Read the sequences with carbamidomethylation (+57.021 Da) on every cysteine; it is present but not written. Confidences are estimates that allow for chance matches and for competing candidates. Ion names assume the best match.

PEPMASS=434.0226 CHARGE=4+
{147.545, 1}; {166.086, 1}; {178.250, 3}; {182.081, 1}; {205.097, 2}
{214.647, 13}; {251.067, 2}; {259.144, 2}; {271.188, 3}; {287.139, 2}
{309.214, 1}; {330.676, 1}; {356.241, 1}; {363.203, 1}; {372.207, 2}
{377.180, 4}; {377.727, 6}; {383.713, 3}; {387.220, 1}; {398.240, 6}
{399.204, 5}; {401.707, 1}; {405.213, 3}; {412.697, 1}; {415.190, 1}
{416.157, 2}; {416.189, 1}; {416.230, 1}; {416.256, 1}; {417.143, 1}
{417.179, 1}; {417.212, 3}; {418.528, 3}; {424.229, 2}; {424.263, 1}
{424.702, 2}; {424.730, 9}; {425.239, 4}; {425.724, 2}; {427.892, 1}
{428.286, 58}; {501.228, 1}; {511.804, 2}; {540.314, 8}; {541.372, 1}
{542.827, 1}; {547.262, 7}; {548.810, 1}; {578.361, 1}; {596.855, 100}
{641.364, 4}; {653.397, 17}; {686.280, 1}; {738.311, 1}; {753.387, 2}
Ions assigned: 428.286 y4, 214.647 y4^2, 541.372 y5, 271.188 y5^2, 356.241 y7^2, 511.804 b9^2, 540.314 b10^2, 596.855 b11^2, 398.240 b11^3, 653.397 b12^2, 578.361 prec^3
Candidate: AVKRIEDPIGLLPAKL (0.90)
Modified residues: none | Molecular formula: C80H141N21O21 | Theoretical neutral mass: 1732.0611 Da | Share of listed intensity explained: 68% | Bonds covered: 4 of 15 | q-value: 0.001

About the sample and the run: Derived from Chlamydomonas reinhardtii. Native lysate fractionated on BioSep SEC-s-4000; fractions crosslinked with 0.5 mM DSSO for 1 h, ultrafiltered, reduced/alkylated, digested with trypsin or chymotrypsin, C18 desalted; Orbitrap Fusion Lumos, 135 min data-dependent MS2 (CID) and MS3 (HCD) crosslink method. The sample: run type: fraction series; strain: UTEX 90; material: whole-cell native extract; treatment: DSSO crosslinking (0.5 mM, 1 hour); extract: size exclusion chromatography fraction of native extract; fraction: SEC fraction 6. enzyme=chymotrypsin. Precursors were fragmented using CID; instrument: Orbitrap Fusion Lumos.